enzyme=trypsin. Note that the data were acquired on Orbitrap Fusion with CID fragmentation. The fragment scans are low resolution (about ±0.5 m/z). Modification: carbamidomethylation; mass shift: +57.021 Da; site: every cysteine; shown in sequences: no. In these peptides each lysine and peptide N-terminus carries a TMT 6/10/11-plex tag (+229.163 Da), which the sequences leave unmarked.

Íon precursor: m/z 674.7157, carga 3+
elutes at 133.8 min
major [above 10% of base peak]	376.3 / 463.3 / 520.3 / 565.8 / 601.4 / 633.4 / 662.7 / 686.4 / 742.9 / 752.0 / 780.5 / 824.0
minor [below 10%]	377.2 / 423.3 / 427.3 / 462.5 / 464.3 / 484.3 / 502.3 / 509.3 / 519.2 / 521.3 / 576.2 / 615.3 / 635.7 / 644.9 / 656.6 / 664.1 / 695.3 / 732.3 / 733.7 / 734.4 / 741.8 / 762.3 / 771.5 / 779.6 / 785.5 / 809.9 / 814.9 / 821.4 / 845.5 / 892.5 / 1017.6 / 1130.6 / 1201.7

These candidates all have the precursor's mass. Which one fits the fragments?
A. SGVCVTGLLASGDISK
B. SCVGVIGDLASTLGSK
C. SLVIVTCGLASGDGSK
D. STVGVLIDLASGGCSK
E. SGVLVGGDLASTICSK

B
Matched b and y ion counts: 6 for A, 14 for B, 6 for C, 3 for D and 4 for E.

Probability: 0.99
Explained peaks:
376.3	y1
463.3	y2
520.3	y3
633.4	y4
734.4	y5
821.4	y6
892.5	y7
732.3	b5
845.5	b6
423.3	b6++
1017.6	b8
509.3	b8++
1130.6	b9
565.8	b9++
1201.7	b10
601.4	b10++
644.9	b11++
752.0	b13++
780.5	b14++
824.0	b15++
502.3	y3-H2O
742.9	b13-H2O++
771.5	b14-H2O++
686.4	b12-H2O++ or y12-H2O++
377.2	y1 isotope
464.3	y2 isotope
521.3	y3 isotope